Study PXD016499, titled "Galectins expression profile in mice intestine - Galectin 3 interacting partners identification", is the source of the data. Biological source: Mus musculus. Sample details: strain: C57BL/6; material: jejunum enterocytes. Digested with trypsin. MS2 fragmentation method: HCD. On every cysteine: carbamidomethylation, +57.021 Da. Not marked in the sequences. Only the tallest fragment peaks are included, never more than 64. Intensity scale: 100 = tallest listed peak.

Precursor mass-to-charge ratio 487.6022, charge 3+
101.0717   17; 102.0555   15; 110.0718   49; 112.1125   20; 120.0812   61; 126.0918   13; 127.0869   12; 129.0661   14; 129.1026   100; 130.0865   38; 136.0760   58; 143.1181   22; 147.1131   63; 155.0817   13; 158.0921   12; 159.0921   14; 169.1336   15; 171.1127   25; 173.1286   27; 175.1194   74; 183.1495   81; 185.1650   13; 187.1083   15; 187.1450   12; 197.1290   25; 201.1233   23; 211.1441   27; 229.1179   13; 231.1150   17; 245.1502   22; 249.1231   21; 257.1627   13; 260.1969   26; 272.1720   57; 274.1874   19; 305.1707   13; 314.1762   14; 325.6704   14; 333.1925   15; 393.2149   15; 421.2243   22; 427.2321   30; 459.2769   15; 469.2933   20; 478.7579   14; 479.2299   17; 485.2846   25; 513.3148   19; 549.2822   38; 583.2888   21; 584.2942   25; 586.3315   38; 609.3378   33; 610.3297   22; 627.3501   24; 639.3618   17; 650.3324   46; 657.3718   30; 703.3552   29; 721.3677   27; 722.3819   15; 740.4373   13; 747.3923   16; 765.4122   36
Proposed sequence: [+42.0106]-KQQISLATQM[+15.9949]VR - low
Fragment ions: 175.1194: y1, 650.3324: y5, 549.2822: y4, 586.3315: y5-CH4SO, 609.3378: b5-H2O, 657.3718: y6-CH4SO, 427.2321: b3, 703.3552: y6-H2O, 721.3677: y6, 485.2846: y4-CH4SO, 171.1127: b1, 627.3501: b5, 143.1181: a1, 421.2243: y3, 610.3297: b5-NH3, 274.1874: y2, 101.0717: immonium Q, 325.6704: y5^2+, 314.1762: b5^2+, 305.1707: b5-H2O^2+, 257.1627: y2-NH3, 740.4373: b6, 158.0921: y1-NH3